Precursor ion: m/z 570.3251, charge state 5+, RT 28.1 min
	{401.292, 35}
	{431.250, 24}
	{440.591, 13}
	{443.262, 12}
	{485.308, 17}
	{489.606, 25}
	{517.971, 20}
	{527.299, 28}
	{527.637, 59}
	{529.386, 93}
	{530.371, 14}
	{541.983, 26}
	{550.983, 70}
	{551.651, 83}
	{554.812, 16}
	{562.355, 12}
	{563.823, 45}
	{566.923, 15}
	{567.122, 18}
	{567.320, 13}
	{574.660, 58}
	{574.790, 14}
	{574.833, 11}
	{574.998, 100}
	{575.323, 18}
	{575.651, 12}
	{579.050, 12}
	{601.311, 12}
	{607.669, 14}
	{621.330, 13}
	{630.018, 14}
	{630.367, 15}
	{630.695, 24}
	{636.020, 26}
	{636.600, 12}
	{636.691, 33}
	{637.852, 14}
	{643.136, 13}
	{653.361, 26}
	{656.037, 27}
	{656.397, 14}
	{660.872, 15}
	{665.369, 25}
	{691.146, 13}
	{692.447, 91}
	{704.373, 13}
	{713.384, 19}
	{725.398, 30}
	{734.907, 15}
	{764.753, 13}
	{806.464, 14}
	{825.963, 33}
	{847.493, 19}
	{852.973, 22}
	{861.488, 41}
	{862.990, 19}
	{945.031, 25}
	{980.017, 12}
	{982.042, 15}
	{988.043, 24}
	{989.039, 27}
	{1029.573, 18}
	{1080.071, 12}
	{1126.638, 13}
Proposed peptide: AIRHLRERGTEFLAAPSSYYKLLR 90%
Mods: none
Calculated mass: 2846.5668 Da
Intensity explained: 52%
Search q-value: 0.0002
Source protein: 4-hydroxyphenylpyruvate dioxygenase (Hpd, P49429)
Protein positions: 277-300
Neutral mass: 2846.589 Da
Residues the ladder does not order: A1-E11, S18-Y19, L22-R24
Marked peaks:
- 401.292: y3
- 440.591: b11^3
- 489.606: b12^3
- 527.299: b13^3
- 529.386: y4
- 550.983: b14^3
- 554.812: y9-H2O^2
- 563.823: y9^2
- 566.923: prec-NH3^5
- 567.122: prec-NH3^5 isotope
- 567.320: prec-NH3^5 2nd isotope
- 574.660: b15^3
- 574.998: b15^3 isotope
- 636.020: b17^3
- 692.447: y5
- 725.398: b12-NH3^2
- 825.963: b14^2
- 852.973: b15-NH3^2
- 861.488: b15^2
- 945.031: b17-NH3^2
- 988.043: b18-H2O^2
- 1029.573: y8
- 1126.638: y9

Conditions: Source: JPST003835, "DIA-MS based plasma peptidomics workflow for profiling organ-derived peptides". The sample was sourced from Mus musculus. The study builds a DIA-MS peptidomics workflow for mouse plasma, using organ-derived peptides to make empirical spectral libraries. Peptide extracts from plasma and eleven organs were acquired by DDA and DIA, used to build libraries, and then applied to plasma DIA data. Conditions of this sample: material: liver; extract: endogenous peptide extract. These are peptides measured without any protease digest. Measurements were performed with timsTOF HT as the instrument.